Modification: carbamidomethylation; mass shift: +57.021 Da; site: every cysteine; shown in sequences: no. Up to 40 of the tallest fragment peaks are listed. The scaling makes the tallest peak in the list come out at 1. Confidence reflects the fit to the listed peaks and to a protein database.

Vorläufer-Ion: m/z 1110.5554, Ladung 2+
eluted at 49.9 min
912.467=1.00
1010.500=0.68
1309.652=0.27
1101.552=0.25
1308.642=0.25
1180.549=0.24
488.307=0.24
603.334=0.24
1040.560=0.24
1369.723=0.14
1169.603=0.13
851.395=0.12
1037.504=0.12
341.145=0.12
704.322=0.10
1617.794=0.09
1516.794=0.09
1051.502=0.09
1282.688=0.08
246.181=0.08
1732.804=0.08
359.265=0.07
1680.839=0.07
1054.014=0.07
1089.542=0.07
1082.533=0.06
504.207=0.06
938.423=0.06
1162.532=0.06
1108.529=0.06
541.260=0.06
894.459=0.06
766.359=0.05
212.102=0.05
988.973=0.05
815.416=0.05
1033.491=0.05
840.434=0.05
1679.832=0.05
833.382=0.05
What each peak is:
246.181	y2 +VK
359.265	y3 +L
488.307	y4 +E
603.334	y5 +D
815.416	y7 +PD
912.467	y8 +P
1040.560	y9 +K
1169.603	y10 +E
1282.688	y11 +L
1369.723	y12 +S
1516.794	y13 +F
840.434	y14(2+) +Y
1010.500	y17(2+) +PNE
1054.014	y18(2+) +S
541.260	b5
704.322	b6 +Y
851.395	b7 +F
938.423	b8 +S
1051.502	b9 +L
1180.549	b10 +E
1308.642	b11 +K
1732.804	b15
1037.504	b18(2+) +ELV
894.459	y8-H2O
833.382	b7-H2O
1033.491	b9-H2O
1162.532	b10-H2O
1101.552	prec-H2O(2+)
212.102	internal PN
341.145	internal PNE
504.207	internal PNEY
1309.652	b11 M+1
Peptide call: LSPNEYFSLEKPPDDELVK - almost certain, 99%
Formula: C101H154N22O34; Theoretical neutral mass: 2219.0998 Da; Protein: Protocadherin alpha-4 (PCDHA4, Q9UN74); Position in protein: 172-190; Neutral mass: 2219.096 Da; Stretches of unproven order: P3-E5, P13-D14

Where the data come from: Organism(s): Homo sapiens. Proteins were subjected to digestion with trypsin. Fragmentation: HCD.